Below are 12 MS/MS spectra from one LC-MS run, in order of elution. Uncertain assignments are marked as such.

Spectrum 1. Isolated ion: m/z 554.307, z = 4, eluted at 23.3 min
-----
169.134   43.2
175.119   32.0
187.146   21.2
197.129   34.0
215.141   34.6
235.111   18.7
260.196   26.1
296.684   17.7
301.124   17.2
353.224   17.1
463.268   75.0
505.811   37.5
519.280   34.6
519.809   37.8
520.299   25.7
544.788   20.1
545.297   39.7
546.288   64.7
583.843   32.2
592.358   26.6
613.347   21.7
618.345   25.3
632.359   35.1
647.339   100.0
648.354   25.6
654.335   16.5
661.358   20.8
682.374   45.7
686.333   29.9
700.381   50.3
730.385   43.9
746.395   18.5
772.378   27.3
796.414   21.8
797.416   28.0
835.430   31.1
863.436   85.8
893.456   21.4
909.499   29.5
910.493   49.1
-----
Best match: K[+14.0157]AGIAHLYGIAGSTNVTGDQVK
Probability: 0.35
Other possibilities: other (0.65)
Peak annotations:
197.129: b2-NH3
296.684: b6^2
353.224: b7^2
463.268: b9^2
519.809: b10^2
546.288: y5
583.843: b12^2
592.358: b6
618.345: b13-H2O^2
647.339: y6
746.395: y7

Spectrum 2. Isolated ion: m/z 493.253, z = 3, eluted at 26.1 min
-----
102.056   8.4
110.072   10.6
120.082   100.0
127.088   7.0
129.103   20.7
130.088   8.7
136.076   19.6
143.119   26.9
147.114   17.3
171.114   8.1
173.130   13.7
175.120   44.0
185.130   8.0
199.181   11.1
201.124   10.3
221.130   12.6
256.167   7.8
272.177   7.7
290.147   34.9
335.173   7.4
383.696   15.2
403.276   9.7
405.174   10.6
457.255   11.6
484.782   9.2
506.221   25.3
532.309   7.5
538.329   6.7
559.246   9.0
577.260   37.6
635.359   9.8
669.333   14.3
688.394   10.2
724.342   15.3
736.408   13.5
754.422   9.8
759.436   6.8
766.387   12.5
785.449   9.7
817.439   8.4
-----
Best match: K[+14.0157]LFYSTFATDDR
Probability: 0.85
Other possibilities: other (0.15)
Calculated monoisotopic mass: 1476.7249 Da | Order not fixed by the main ion series: K1-F3, Y4-T6
Peak annotations:
120.082: immonium F
136.076: immonium Y
175.120: y1
290.147: y2
403.276: b3
405.174: y3
506.221: y4
559.246: y5-H2O
577.260: y5
635.359: b5-H2O
736.408: b6-H2O
754.422: b6

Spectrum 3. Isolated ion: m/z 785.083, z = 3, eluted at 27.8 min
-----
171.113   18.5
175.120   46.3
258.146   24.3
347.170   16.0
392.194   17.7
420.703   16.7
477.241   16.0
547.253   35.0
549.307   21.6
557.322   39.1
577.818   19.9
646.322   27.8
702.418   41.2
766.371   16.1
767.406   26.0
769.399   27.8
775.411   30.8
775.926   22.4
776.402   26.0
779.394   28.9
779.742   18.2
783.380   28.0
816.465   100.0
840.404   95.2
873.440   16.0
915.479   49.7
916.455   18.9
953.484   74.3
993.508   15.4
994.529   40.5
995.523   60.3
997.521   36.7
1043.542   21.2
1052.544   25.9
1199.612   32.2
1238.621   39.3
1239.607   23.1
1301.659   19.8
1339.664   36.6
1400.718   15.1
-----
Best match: K[+28.0313]TFPTVNPTTGEVIGHVAEGDR
Probability: 0.85
Other possibilities: other (0.15)
Calculated monoisotopic mass: 2352.2074 Da | Order not fixed by the main ion series: K1-V6, P8-T9, G11-E12, A18-E19, G20-D21
Peak annotations:
171.113: internal IG
175.120: y1
347.170: y3
392.194: y7^2
420.703: y8^2
477.241: y9^2
547.253: y5
549.307: b10-H2O^2
577.818: b11-H2O^2
646.322: y6
702.418: b6
769.399: y15^2
779.394: precursor-NH3^3
783.380: y7
816.465: b7
840.404: y8
953.484: y9
995.523: b19-NH3^2
997.521: b9-NH3
1052.544: y10
1238.621: y12
1301.659: b12
1339.664: y13
1400.718: b13

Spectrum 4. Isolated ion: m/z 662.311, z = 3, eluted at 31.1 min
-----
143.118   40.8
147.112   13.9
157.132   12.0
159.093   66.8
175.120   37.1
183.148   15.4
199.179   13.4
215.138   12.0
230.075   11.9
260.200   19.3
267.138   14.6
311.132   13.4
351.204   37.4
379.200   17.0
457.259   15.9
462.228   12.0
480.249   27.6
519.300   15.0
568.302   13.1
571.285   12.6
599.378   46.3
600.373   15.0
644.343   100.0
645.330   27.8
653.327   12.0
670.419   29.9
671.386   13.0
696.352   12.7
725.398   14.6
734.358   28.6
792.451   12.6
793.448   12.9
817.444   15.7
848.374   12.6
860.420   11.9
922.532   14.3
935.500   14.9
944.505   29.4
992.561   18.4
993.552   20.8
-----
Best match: AANDAGYFNDEM[+15.9949]APIEVK[+14.0157]
Probability: 0.25
Other possibilities: AANDAGYFNDEM[+15.9949]APIE[+14.0157]VK (0.15); other (0.60)
Peak annotations for the leading candidate:
143.118: y1-H2O
260.200: y2
599.378: y5
670.419: y6
734.358: y12-H2O^2
817.444: y7

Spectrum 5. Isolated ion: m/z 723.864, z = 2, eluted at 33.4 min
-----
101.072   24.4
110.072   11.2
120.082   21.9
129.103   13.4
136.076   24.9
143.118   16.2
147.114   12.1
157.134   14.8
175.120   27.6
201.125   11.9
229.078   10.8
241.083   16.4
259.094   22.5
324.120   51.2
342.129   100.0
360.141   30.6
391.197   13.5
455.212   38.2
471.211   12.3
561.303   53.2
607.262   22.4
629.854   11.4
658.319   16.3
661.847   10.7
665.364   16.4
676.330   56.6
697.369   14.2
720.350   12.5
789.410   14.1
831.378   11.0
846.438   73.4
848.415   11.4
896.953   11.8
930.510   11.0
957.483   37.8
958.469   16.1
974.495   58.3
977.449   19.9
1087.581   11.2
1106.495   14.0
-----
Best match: [+27.9949]-ETTIQGLDGLSER
Probability: 0.85
Other possibilities: other (0.15)
Calculated monoisotopic mass: 1445.6998 Da | Order not fixed by the main ion series: E1-T2, G9-L10, S11-E12
Peak annotations:
101.072: immonium Q
175.120: y1
201.125: internal LS
241.083: b2-H2O
259.094: b2
342.129: b3-H2O
360.141: b3
391.197: y3
455.212: b4-H2O
561.303: y5
658.319: y6-H2O
676.330: y6
789.410: y7
846.438: y8
974.495: y9
1087.581: y10

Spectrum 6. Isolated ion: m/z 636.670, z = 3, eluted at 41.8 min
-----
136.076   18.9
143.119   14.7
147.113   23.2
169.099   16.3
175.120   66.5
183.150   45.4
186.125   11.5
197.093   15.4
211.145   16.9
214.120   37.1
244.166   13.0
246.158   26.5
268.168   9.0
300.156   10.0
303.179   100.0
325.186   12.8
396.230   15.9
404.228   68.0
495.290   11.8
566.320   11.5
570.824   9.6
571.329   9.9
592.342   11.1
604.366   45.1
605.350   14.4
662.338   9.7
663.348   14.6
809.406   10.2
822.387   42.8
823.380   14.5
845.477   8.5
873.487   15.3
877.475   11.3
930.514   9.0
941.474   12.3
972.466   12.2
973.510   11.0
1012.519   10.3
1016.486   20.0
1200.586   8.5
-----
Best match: VNPLGGAVALGHPLGC[+47.9847]TGAR
Probability: 0.35
Other possibilities: other (0.65)
Peak annotations:
175.120: y1
183.150: internal PL-CO
186.125: a2
197.093: b2-NH3
211.145: internal PL
214.120: b2
246.158: y2
268.168: internal PLG
303.179: y3
396.230: internal PLGGA
404.228: y4
592.342: b13^2
822.387: y8
1200.586: y12

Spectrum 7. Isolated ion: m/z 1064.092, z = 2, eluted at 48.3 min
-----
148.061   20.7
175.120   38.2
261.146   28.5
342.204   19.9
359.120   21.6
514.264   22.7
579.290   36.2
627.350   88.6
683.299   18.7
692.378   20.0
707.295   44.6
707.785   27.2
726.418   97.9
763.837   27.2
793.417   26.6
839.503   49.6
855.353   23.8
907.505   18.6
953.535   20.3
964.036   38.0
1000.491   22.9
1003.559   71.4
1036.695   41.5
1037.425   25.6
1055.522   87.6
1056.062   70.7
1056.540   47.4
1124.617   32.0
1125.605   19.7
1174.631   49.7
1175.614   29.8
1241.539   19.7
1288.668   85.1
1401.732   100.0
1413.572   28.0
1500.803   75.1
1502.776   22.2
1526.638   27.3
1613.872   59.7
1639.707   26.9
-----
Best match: AENGK[+14.0157]LVINGNPITIFQER
Probability: 0.85
Other possibilities: other (0.15)
Calculated monoisotopic mass: 2126.1484 Da | Order not fixed by the main ion series: A1-E2, N3-K5, G10-N11, P12-I13, F16-E18
Peak annotations:
175.120: y1
514.264: b5
579.290: y4
627.350: b6
692.378: y5
726.418: b7
793.417: y6
839.503: b8
953.535: b9
964.036: y17^2
1003.559: y8
1124.617: b11
1174.631: y10
1288.668: y11
1401.732: y12
1500.803: y13
1613.872: y14

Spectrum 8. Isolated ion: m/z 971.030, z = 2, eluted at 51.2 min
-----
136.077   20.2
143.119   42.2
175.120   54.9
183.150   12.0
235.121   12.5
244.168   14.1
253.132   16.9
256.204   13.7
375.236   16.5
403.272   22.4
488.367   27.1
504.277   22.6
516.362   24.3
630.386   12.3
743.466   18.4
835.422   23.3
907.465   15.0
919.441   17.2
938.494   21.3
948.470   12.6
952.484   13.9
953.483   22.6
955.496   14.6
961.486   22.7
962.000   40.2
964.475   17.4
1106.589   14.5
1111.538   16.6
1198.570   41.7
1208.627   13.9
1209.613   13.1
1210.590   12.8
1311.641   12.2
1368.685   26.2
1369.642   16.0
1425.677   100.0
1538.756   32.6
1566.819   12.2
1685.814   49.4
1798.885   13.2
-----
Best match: none found

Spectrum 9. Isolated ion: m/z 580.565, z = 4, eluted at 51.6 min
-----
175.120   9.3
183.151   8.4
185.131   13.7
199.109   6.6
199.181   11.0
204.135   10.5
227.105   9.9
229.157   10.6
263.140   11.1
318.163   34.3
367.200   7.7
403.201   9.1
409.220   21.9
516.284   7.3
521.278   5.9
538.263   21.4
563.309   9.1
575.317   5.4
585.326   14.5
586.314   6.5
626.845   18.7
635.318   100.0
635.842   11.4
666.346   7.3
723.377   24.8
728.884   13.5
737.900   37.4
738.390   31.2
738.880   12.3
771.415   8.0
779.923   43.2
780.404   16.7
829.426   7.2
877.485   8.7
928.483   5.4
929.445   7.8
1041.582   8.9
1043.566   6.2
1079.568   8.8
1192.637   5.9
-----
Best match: YSEGIK[+14.0157]HVLQTFGPIPEFSR
Probability: 0.65
Other possibilities: YSE[+14.0157]GIKHVLQTFGPIPEFSR (0.20); other (0.15)
Peak annotations for the leading candidate:
175.120: y1
199.109: internal PE-CO
227.105: internal PE
318.163: y5^2
403.201: internal TFGP
409.220: y3
538.263: y4
585.326: b10^2
626.845: b11-H2O^2
635.318: y5
635.842: b11^2
728.884: b13-H2O^2
737.900: b13^2
829.426: b7
928.483: b8
1041.582: b9

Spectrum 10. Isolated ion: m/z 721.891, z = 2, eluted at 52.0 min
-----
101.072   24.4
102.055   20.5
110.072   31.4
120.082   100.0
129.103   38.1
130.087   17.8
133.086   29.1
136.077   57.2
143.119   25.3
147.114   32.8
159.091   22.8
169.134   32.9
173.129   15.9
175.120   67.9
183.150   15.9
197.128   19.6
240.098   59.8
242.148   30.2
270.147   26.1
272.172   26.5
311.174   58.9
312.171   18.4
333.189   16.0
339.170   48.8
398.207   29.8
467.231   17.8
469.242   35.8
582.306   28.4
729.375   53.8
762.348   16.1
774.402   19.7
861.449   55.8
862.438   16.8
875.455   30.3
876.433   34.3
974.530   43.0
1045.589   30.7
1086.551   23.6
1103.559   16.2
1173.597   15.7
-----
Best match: [+27.9949]-QLQALSSELAQAR
Probability: 0.90
Other possibilities: none
Calculated monoisotopic mass: 1441.7525 Da | Order not fixed by the main ion series: Q1-L2, S6-A12
Peak annotations:
101.072: immonium Q
102.055: immonium E
175.120: y1
242.148: a2
270.147: b2
398.207: b3
469.242: b4
861.449: y8
974.530: y9

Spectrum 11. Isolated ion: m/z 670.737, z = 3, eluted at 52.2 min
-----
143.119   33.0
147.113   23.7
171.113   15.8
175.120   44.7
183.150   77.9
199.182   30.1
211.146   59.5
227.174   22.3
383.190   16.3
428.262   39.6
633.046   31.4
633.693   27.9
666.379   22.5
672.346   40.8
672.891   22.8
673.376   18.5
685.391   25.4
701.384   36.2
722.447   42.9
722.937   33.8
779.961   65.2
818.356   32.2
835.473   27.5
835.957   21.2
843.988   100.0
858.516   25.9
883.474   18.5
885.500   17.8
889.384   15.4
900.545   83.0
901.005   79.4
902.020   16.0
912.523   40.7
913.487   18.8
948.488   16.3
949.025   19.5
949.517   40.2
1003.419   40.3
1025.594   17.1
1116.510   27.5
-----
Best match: LPLQDVYK[+28.0313]IGGIGTVPVGR
Probability: 0.85
Other possibilities: other (0.15)
Calculated monoisotopic mass: 2009.1673 Da | Order not fixed by the main ion series: L1-P2, Y7-K8, G10-I12, G13-V15, P16-G18
Peak annotations:
143.119: internal IG-CO
171.113: internal IG
175.120: y1
183.150: a2
211.146: b2
428.262: y4
666.379: b6
672.891: y13^2
685.391: y7
722.447: y14^2
779.961: y15^2
835.473: y16-NH3^2
843.988: y16^2
912.523: y10
1025.594: y11

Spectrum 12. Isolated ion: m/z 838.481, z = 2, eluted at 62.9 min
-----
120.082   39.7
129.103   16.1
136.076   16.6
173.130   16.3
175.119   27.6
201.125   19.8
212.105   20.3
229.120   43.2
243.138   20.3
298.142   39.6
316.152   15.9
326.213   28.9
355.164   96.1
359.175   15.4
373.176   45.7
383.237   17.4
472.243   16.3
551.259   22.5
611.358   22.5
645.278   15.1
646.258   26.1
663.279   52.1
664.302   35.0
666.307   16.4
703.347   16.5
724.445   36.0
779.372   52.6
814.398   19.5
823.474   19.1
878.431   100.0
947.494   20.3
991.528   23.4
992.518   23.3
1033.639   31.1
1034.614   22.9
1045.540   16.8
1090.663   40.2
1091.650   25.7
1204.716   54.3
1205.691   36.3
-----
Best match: [+27.9949]-TVSGVNGPLVILDHVK
Probability: 0.90
Other possibilities: none
Calculated monoisotopic mass: 1674.9305 Da | Order not fixed by the main ion series: T1-V2, P8-V10, L12-D13, H14-K16
Peak annotations:
129.103: y1-H2O
201.125: a2
229.120: b2
298.142: b3-H2O
316.152: b3
355.164: b4-H2O
373.176: b4
383.237: y3
472.243: b5
611.358: y5
724.445: y6
1033.639: y9
1090.663: y10
1204.716: y11

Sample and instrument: Derived from Homo sapiens. Pediatric focal segmental glomerulosclerosis patients were compared by steroid response to find proteins and pathways linked to steroid resistance. Formalin-fixed paraffin-embedded renal biopsies from steroid-sensitive and steroid-resistant patients were profiled by label-free LC-MS/MS proteomics. Conditions of this sample: material: kidney biopsy, formalin-fixed paraffin-embedded; clinical group: focal segmental glomerulosclerosis (children). The enzyme used for digestion was trypsin. MS instrument: Q Exactive HF | fragmentation: HCD.